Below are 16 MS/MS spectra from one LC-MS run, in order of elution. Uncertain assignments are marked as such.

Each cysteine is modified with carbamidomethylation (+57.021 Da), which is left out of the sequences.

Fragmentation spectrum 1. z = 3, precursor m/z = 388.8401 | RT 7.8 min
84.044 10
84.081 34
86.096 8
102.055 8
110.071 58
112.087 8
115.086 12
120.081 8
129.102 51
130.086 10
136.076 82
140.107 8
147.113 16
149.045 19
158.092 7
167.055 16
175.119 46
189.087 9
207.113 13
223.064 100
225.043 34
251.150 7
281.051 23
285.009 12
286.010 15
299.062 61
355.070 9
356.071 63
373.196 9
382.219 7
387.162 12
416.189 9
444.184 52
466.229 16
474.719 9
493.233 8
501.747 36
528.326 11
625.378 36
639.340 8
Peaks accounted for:
175.119 y1
474.719 y8²⁺
158.092 y1-NH3
189.087 a2
84.044 E-H2O immonium
102.055 E immonium
112.087 R-NH3 immonium
ID: SEEGRDMANR
Estimated confidence: low
Other contenders: none close
Likely also present: DDRGPPQRPK (3+, m/z 389.21): y1 147.113, b3 387.162, b4 444.184, y4 528.326, y5 625.378

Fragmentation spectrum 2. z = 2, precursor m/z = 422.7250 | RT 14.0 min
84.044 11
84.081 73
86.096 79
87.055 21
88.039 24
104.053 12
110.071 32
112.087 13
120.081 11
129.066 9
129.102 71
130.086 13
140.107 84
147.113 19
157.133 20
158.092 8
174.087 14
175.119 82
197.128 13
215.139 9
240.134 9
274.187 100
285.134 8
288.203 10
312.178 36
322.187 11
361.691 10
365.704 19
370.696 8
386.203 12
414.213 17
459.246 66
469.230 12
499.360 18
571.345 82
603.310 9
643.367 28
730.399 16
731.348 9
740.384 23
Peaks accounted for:
175.119 y1
312.178 y2
459.246 y3
730.399 y6
365.704 y6²⁺
386.203 b4
158.092 y1-NH3
87.055 a1
414.213 p-NH3²⁺
86.096 L/I immonium
110.071 H immonium
112.087 R-NH3 immonium
120.081 F immonium
ID: NIASFHR
Estimated confidence: medium
Other contenders: TGNLFHR, very low

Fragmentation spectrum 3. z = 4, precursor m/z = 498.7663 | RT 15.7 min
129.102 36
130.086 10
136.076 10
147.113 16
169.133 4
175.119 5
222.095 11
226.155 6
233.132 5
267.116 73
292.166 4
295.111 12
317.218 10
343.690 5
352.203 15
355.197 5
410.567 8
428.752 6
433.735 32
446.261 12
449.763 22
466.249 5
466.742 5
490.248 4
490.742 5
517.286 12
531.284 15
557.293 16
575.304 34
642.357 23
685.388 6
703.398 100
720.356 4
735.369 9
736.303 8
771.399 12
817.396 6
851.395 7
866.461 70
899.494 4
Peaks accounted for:
147.113 y1
735.369 y6
466.249 y8²⁺
466.742 y15⁴⁺
531.284 b8²⁺
817.396 b13²⁺
129.102 y1-H2O
130.086 y1-NH3
ID: KREERPQHPVSCEVIK
Estimated confidence: fairly high
Other contenders: none close
Mods: only the fixed ones; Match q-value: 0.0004; Organism: Homo sapiens
Likely also present: MYKEEGLK (2+, m/z 499.25): b2 295.111, y3 317.218, y4 446.261, y5 575.304, y6 703.398, b7 851.395, y7 866.461

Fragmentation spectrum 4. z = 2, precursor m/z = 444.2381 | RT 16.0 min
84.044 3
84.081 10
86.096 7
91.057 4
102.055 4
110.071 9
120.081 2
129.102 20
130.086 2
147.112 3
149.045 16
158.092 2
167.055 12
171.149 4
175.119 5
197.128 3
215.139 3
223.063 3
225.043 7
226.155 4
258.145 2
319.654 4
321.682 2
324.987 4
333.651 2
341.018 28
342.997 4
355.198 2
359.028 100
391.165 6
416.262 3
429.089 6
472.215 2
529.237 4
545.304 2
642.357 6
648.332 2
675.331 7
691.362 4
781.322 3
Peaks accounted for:
175.119 y1
416.262 y3
545.304 y4
472.215 b4
158.092 y1-NH3
84.044 E-H2O immonium
86.096 L/I immonium
102.055 E immonium
ID: RGEEQIR
Estimated confidence: fairly high
Other contenders: none close
Mods: none; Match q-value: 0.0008; Organism: Homo sapiens

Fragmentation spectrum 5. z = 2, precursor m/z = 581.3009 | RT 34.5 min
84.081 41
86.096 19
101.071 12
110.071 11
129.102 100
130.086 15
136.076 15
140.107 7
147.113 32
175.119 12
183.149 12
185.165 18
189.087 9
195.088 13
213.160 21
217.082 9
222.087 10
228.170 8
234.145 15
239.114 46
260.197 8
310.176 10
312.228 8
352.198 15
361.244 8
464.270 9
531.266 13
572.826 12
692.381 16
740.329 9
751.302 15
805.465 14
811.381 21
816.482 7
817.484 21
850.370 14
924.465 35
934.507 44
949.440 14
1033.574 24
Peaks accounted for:
147.113 y1
751.302 y7
850.370 y8
949.440 y9
213.160 b2
312.228 b3
129.102 y1-H2O
130.086 y1-NH3
185.165 a2
84.081 K-NH3 immonium
86.096 L/I immonium
101.071 Q immonium
ID: IVVVGDSQCGK
Estimated confidence: fairly high
Other contenders: none close
Mods: only the fixed ones; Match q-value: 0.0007; Organism: Homo sapiens
Likely also present: KVEITTETIK (2+, m/z 581.34): b2 228.170, y2 260.197, y3 361.244, y6 692.381, y7 805.465, y8 934.507, y9 1033.574

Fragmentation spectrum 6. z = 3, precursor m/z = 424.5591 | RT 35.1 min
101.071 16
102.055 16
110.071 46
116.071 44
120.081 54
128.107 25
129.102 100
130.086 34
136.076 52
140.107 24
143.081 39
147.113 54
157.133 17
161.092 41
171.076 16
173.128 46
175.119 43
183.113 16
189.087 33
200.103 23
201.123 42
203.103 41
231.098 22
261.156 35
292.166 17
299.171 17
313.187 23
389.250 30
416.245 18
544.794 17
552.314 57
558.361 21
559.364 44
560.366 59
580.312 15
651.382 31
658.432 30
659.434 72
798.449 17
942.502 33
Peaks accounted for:
147.113 y1
261.156 y3
389.250 y4
552.314 y5
651.382 y6
798.449 y7
942.502 y9
201.123 b2
129.102 y1-H2O
130.086 y1-NH3
183.113 b2-H2O
173.128 a2
102.055 E immonium
120.081 F immonium
136.076 Y immonium
ID: VTEGSFVYKGGK
Estimated confidence: high
Other contenders: none close
Mods: none; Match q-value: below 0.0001; Organism: Homo sapiens

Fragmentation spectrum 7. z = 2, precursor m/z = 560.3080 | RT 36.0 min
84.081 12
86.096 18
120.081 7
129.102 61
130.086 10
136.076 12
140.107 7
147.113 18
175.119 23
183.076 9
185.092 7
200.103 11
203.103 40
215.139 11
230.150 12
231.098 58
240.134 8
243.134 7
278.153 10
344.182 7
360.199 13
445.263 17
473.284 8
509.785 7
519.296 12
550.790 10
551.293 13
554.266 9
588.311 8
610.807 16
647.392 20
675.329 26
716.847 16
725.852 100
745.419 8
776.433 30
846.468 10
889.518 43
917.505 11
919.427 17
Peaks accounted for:
147.113 y1
278.153 y2
519.296 y4
647.392 y5
776.433 y6
889.518 y7
445.263 y7²⁺
509.785 y8²⁺
231.098 b2
344.182 b3
129.102 y1-H2O
130.086 y1-NH3
203.103 a2
215.139 internal EI-CO
243.134 internal EI
84.081 K-NH3 immonium
86.096 L/I immonium
ID: TEIEKLQMK
Estimated confidence: high
Other contenders: none close
Mods: none; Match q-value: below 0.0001; Organism: Homo sapiens

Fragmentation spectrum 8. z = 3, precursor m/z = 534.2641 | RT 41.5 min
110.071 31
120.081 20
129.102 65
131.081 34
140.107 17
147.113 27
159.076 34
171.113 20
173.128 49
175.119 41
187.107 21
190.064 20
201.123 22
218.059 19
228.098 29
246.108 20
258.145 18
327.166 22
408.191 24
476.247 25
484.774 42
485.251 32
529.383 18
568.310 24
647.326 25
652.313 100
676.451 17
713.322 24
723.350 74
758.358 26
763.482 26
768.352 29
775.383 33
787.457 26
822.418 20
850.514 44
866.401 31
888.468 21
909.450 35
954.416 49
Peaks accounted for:
147.113 y1
647.326 y5
775.383 y6
888.468 y7
713.322 b7
129.102 y1-H2O
258.145 y2-H2O
758.358 y6-NH3
110.071 H immonium
ID: AHTSSTQLQEELEK
Estimated confidence: fairly high
Other contenders: none close
Mods: none; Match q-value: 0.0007; Organism: Homo sapiens

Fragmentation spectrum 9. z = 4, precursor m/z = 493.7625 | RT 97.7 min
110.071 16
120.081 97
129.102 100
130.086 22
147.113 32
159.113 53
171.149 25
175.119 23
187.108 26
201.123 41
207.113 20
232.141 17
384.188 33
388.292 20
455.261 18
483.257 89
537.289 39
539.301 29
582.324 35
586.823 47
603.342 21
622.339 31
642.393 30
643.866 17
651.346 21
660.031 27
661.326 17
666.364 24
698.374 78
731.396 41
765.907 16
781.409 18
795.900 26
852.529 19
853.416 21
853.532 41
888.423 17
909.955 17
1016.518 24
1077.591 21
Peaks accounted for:
175.119 y1
661.326 y5
537.289 y9²⁺
586.823 y10²⁺
765.907 y13²⁺
ID: NDIVNMLVGNKIDKENR
Estimated confidence: fairly high
Other contenders: none close
Mods: none; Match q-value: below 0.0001; Organism: Homo sapiens

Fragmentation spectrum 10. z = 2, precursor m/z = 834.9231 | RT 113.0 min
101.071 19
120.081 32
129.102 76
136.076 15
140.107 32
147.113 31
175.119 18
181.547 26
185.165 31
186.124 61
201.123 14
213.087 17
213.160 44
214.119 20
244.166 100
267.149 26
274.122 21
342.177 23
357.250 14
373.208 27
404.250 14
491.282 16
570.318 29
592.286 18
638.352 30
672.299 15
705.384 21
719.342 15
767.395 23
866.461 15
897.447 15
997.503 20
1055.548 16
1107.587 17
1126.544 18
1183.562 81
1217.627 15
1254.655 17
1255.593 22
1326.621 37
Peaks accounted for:
147.113 y1
244.166 y2
357.250 y3
1107.587 y9
1254.655 y10
129.102 y1-H2O
101.071 Q immonium
120.081 F immonium
136.076 Y immonium
ID: ASQQFCYTNVLIPK
Estimated confidence: fairly high
Other contenders: none close
Mods: only the fixed ones; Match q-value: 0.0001; Organism: Homo sapiens

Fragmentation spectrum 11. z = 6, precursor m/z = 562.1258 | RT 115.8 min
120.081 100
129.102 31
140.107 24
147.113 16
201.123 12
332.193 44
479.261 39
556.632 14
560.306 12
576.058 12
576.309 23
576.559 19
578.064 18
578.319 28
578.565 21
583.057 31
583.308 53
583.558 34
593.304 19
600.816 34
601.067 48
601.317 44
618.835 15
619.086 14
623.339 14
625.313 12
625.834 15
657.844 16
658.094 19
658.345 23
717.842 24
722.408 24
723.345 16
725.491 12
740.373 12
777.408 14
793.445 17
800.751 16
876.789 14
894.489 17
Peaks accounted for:
147.113 y1
332.193 y3
479.261 y4
593.304 y5
740.373 y6
201.123 b2
800.751 b21³⁺
876.789 b23³⁺
129.102 y1-H2O
723.345 y6-NH3
120.081 F immonium
ID: ISKEVLAGRPLFPHVLCHNCAVEFNFGQK
Estimated confidence: fairly high
Other contenders: none close
Mods: only the fixed ones; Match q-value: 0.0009; Organism: Homo sapiens

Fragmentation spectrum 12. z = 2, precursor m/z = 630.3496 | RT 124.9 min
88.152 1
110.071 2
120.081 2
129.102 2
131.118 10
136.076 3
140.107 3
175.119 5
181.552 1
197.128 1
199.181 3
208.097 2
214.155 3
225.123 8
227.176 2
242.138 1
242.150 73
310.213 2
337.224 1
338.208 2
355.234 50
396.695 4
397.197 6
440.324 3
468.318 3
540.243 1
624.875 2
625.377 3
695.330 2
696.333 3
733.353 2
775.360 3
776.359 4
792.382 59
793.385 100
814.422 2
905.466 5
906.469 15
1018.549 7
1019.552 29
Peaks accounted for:
175.119 y1
695.330 y6
792.382 y7
396.695 y7²⁺
905.466 y8
1018.549 y9
242.150 b2
355.234 b3
468.318 b4
775.360 y7-NH3
225.123 b2-NH3
337.224 b3-H2O
338.208 b3-NH3
214.155 a2
440.324 a4
199.181 internal LI-CO
227.176 internal LI
120.081 F immonium
ID: LQLIPGVCGFR
Estimated confidence: high
Other contenders: none close
Mods: only the fixed ones; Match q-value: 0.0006; Organism: Homo sapiens

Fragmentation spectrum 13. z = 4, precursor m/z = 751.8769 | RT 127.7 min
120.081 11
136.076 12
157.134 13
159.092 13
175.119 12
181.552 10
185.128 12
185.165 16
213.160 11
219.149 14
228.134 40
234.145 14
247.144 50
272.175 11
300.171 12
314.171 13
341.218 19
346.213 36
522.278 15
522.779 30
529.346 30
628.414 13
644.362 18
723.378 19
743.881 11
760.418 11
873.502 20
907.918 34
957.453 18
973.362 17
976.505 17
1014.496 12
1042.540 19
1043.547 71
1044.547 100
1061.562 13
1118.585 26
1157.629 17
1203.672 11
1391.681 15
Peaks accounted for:
175.119 y1
300.171 y5²⁺
1042.540 y10
314.171 b3
1391.681 b14-H2O
ID: [Acetyl]-ATVVVEATEPEPSGSIANPAASTSPSLSHR
Estimated confidence: low
Other contenders: LAIEAGFHHIDSAHVYNNEEQVGLAIR selected as M+1, very low

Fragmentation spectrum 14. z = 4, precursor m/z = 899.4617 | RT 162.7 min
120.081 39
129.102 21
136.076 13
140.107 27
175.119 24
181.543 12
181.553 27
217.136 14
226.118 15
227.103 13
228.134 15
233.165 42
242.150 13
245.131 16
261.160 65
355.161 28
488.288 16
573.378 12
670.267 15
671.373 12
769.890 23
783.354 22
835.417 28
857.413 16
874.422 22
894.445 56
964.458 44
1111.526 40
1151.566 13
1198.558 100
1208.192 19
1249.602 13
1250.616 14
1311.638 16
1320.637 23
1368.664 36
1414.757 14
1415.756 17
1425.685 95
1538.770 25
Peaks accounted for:
175.119 y1
1249.602 y11
1320.637 y12
894.445 y16²⁺
857.413 y23³⁺
671.373 b6
ID: STLQQLLQLPQGEEEIPEQIANTETTEDVKGR
Estimated confidence: low
Other contenders: none close

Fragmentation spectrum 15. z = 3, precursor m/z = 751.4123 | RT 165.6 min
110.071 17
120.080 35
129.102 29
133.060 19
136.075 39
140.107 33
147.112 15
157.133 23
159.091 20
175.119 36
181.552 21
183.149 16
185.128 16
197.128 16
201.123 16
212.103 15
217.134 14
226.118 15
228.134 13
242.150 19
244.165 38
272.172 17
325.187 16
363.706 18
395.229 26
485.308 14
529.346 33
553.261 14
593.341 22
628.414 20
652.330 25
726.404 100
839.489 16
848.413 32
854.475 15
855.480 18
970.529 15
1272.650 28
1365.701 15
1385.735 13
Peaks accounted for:
175.119 y1
726.404 y6
363.706 y6²⁺
839.489 y7
970.529 y8
1272.650 y12
1385.735 y13
242.150 b2
652.330 b6-NH3
228.134 internal IGG
110.071 H immonium
120.080 F immonium
ID: QLAENLVVIGGTSMLPGFLHR
Estimated confidence: fairly high
Other contenders: none close
Mods: none; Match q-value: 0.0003; Organism: Homo sapiens

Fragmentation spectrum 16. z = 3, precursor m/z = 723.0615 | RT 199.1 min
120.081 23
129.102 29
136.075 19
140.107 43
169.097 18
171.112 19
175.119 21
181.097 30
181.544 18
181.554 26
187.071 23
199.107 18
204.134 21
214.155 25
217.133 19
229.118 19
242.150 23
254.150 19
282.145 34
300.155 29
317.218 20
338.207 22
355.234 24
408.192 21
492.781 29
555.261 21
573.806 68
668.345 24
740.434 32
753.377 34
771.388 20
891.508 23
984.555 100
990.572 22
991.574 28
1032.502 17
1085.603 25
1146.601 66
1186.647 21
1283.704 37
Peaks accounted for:
204.134 y2
317.218 y3
740.434 y6
984.555 y8
492.781 y8²⁺
1085.603 y9
1186.647 y10
1283.704 y11
242.150 b2
355.234 b3
771.388 b7
129.102 y1-H2O
338.207 b3-NH3
753.377 b7-H2O
214.155 a2
171.112 internal LG
181.097 internal PT-H2O
199.107 internal PT
282.145 internal PTT-H2O
300.155 internal PTT
408.192 internal PFY
555.261 internal PFYF
668.345 internal PFYFI
120.081 F immonium
136.075 Y immonium
ID: QLLAEESLPTTPFYFILGK
Estimated confidence: high
Other contenders: none close
Mods: none; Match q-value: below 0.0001; Organism: Homo sapiens

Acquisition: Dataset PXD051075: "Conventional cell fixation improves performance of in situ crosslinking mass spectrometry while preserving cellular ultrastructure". Species in the dataset: Escherichia coli and Homo sapiens. The sample: strain: A549; material: cells; treatment: no fixation; dose: 1 mM labeling reagent; time: 30 min labeling; medium: Ham's F-12K with 10% FBS. Protein cleavage by trypsin. MS2 spectra: HCD, acquired on Orbitrap Eclipse.